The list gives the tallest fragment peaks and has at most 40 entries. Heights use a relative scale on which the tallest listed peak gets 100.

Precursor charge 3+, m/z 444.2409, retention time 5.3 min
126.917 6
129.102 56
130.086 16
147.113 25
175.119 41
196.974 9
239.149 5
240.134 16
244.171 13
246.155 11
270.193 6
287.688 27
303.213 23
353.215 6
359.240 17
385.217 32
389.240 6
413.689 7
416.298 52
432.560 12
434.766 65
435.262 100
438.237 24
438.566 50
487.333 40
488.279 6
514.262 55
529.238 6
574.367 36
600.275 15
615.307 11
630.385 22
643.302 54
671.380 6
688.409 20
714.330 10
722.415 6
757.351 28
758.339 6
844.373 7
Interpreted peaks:
ion	m/z
y(1)-H2O	129.102
y(1)-NH3	130.086
y(1)	147.113
y(4)^2	244.171
b(2)	270.193
y(5)^2	287.688
b(3)	385.217
b(8)-H2O^2	413.689
y(3)	416.298
y(8)^2	438.237
p-NH3^3	438.566
y(4)	487.333
y(5)	574.367
b(7)	757.351
b(8)	844.373
Shortlist:
1. RLDAGDESARLK - very high
Calculated mass: 1329.7001 Da
Share of listed intensity explained: 44%
Bond coverage: 7 of 11
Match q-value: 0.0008
Order not fixed by the main ion series: R1-L2, G5-E7, R10-L11

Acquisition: The proteins were cleaved with trypsin. Fragmentation: HCD.